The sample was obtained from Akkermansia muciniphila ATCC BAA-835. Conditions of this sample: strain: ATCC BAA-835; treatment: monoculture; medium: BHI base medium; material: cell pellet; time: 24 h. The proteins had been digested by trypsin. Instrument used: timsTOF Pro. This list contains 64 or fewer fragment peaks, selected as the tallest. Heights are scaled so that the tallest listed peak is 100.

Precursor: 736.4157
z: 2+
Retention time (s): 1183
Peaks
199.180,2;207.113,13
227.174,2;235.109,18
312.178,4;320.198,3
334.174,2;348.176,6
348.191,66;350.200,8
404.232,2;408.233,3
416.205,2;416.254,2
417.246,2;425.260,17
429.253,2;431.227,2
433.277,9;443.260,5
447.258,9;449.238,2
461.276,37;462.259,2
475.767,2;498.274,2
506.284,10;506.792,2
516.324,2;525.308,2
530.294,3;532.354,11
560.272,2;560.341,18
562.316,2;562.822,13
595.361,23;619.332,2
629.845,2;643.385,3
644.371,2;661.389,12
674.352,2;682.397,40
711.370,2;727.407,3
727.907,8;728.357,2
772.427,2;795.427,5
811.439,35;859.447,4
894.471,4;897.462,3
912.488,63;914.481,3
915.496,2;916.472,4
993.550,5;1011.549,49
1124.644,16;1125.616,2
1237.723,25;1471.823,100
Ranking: {"SFIIVTESGILHR": "near certain"}
Mods: none
Elemental formula: C67H110N18O19
Theoretical neutral mass: 1470.8195 Da
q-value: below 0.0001
Species: Akkermansia muciniphila
Measured neutral mass: 1470.817 Da
Annotation:
- 312.178: y2 +HR
- 425.260: y3 +L
- 595.361: y5 +GI
- 682.397: y6 +S
- 811.439: y7 +E
- 912.488: y8 +T
- 1011.549: y9 +V
- 506.284: y9++
- 1124.644: y10 +I
- 562.822: y10++
- 1237.723: y11 +I
- 235.109: b2 +SF
- 348.191: b3 +I
- 461.276: b4 +I
- 560.341: b5 +V
- 661.389: b6 +T
- 408.233: y3-NH3
- 894.471: y8-H2O
- 993.550: y9-H2O
- 443.260: b4-H2O
- 643.385: b6-H2O
- 772.427: b7-H2O
- 859.447: b8-H2O
- 916.472: b9-H2O
- 207.113: a2
- 320.198: a3
- 433.277: a4
- 727.407: p-H2O++
- 727.907: p-NH3++
- 1471.823: p
- 199.180: int. II-CO
- 227.174: int. II